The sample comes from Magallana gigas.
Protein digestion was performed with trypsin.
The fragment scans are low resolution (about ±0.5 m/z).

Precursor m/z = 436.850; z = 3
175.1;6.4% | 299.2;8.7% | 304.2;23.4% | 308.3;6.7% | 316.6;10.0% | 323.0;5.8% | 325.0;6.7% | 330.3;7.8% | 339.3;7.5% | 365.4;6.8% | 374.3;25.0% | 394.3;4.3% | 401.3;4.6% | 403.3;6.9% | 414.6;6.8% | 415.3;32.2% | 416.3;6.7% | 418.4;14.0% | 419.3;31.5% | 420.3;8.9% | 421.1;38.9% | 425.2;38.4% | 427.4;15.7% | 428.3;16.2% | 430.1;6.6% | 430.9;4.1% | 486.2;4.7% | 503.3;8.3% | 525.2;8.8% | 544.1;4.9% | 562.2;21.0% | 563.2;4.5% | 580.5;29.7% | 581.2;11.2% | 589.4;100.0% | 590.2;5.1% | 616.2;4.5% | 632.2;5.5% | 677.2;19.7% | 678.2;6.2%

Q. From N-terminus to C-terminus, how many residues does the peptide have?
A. Length: 10 residues.

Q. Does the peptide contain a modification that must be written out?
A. Negative.

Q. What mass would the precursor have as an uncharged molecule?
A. M = (m/z − 1.00728) × 3 = 1307.528 Da.

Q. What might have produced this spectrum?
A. MKDEQDEEER
Probability: 99%

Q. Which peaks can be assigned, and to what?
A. 175.1 (y1), 304.2 (y2), 562.2 (y4), 677.2 (y5), 339.3 (y5^2), 403.3 (y6^2), 525.2 (y8^2), 589.4 (y9^2), 632.2 (b5), 316.6 (b5^2), 374.3 (b6^2), 503.3 (b8^2), 544.1 (y4-18), 486.2 (b4-18), 563.2 (y4 13C), 678.2 (y5 13C)

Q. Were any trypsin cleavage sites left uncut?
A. Yes: after K2 (1 in all).